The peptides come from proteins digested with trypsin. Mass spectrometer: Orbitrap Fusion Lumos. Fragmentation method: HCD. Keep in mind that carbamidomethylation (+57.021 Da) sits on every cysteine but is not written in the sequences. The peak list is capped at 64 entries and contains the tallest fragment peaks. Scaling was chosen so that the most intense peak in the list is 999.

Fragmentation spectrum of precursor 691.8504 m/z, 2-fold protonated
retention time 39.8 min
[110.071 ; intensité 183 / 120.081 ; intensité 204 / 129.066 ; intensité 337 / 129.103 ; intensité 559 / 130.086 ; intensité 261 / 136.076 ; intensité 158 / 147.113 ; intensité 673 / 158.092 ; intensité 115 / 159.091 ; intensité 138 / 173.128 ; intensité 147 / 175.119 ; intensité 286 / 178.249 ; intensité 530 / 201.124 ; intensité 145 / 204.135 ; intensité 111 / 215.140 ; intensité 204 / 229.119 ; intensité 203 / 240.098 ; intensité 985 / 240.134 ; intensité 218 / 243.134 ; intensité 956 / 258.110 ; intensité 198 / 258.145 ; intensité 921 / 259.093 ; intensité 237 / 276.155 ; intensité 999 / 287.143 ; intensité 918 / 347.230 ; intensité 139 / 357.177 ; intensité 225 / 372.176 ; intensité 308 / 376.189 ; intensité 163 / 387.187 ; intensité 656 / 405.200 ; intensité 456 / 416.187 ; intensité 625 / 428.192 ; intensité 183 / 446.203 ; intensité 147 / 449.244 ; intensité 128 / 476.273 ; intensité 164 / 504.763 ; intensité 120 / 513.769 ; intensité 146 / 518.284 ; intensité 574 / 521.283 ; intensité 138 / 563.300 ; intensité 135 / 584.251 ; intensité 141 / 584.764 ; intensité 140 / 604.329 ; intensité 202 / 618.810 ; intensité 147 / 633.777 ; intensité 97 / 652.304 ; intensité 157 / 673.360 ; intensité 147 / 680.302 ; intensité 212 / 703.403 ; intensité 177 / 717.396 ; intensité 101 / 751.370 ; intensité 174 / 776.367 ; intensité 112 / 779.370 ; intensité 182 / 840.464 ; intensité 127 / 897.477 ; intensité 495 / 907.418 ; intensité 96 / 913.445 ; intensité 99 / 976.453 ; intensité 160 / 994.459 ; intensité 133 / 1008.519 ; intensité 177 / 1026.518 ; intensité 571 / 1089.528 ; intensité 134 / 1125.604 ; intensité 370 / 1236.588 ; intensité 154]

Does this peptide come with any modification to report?
Affirmative: acetylation on the N-terminus.

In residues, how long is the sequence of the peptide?
12 residues long.

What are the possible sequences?
[Acetyl]-SQVEGHVQSLEK
Est. probability: 99%

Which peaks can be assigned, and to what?
y2 at 276.155 | b2-H2O at 240.098 | internal-LE at 243.134 | y2-H2O at 258.145 | y1 at 147.113 | y9 at 1026.518 | y1-H2O at 129.103 | y8 at 897.477 | y10 at 1125.604 | y1-NH3 at 130.086 | b3 at 357.177 | b6 at 680.302 | internal-LE-CO at 215.140 | internal-VE at 229.119 | y5 at 604.329 | b2 at 258.110 | H immonium at 110.071 | b7 at 779.370 | y6 at 703.403 | y9-H2O at 1008.519 | a7 at 751.370 | y4 at 476.273 | b9-H2O at 976.453 | a6 at 652.304 | b11 at 1236.588 | internal-SL-CO at 173.128 | y11-NH3++ at 618.810 | y9++ at 513.769 | internal-SL at 201.124 | y10++ at 563.300 | b10-H2O at 1089.528 | b9 at 994.459 | y8++ at 449.244 | y7 at 840.464 | y9-H2O++ at 504.763 | b8 at 907.418

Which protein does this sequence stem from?
Glycerol operon regulatory protein (Moth_0417, Q2RLE1), residues 2 to 13.

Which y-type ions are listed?
y1, y2, y4, y5, y6, y7, y8, y9 and y10.

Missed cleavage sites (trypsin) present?
No site was missed.

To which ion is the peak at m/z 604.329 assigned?
The ion observed at m/z 604.329 is y5. It represents the last 5 residues (QSLEK), charge 1+.